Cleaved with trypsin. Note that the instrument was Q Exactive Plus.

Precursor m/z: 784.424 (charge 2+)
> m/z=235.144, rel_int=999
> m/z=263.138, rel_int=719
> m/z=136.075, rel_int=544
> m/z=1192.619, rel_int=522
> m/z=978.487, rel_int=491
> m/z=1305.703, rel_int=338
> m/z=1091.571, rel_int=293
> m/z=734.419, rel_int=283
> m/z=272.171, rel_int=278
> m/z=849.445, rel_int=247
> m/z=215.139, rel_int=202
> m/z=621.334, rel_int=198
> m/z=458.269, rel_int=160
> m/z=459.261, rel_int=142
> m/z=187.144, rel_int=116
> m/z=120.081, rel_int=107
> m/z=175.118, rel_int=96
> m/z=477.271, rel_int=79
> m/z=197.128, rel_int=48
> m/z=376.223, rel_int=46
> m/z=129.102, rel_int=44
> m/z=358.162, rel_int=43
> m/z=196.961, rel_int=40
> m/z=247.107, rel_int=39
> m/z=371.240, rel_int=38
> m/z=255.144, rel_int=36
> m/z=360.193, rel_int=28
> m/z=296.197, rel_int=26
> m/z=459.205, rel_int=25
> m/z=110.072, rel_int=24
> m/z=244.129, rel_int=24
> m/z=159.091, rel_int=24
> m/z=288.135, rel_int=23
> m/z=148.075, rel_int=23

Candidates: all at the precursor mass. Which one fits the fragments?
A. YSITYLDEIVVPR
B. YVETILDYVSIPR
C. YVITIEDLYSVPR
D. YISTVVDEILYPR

(C)
Series b and y, matched ions: 3 for A, 6 for B, 14 for C and 2 for D.

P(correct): 0.99
Assigned peaks: y1 at 175.118, y2 at 272.171, y3 at 371.240, y4 at 458.269, y5 at 621.334, y6 at 734.419, y7 at 849.445, y8 at 978.487, y9 at 1091.571, y10 at 1192.619, y11 at 1305.703, b2 at 263.138, b3 at 376.223, b4 at 477.271, y2-17 at 255.144, b4-18 at 459.261, a2 at 235.144, internal IT-28 at 187.144, internal VP at 197.128, internal IT at 215.139, internal IED at 358.162, internal TIED at 459.205, imm(Y) at 136.075